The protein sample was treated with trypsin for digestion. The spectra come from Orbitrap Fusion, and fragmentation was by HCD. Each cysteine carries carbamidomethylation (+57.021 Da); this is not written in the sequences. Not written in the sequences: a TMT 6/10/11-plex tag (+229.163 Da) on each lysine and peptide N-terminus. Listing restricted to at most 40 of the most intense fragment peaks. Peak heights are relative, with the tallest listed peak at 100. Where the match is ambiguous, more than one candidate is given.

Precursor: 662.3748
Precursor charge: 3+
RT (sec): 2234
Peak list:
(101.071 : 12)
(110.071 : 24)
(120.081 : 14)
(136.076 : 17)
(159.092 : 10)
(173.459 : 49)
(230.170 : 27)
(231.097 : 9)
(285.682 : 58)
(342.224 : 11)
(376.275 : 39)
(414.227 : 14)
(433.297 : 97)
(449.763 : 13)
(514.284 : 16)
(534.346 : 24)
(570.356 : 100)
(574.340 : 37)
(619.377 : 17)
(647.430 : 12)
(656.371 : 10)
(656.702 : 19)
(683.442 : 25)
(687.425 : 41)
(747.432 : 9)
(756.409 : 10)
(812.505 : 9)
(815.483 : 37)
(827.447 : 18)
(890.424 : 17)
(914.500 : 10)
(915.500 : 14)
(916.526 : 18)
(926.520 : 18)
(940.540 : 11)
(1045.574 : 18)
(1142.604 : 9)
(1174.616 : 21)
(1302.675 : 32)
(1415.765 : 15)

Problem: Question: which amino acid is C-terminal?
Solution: That is lysine (K).

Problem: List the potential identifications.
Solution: GSISIQTEEQIHGK (confidence 0.99)

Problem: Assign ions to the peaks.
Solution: 570.36 [y3]; 433.30 [y2]; 285.68 [y3 2+]; 687.43 [b5]; 376.28 [y1]; 815.48 [b6]; 574.34 [b4]; 1302.68 [b10]; 230.17 [intact tag]; 683.44 [y4]; 110.07 [Imm-H]; 1174.62 [b9]; 656.70 [p-NH3 3+]; 916.53 [b7]; 1045.57 [b8]; 1415.77 [b11]; 101.07 [Imm-Q]; 940.54 [y6]; 342.22 [y4 2+]; 656.37 [p-H2O 3+]; 231.10 [internal TE]

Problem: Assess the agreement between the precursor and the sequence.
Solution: Calc. m/z 662.3738, error +1.5 ppm.

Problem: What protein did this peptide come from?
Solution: Semenogelin-2 (SEMG2, Q02383), residues 372 to 385.

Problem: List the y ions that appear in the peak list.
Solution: y1, y2, y3, y4 and y6.

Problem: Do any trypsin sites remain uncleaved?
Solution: Zero.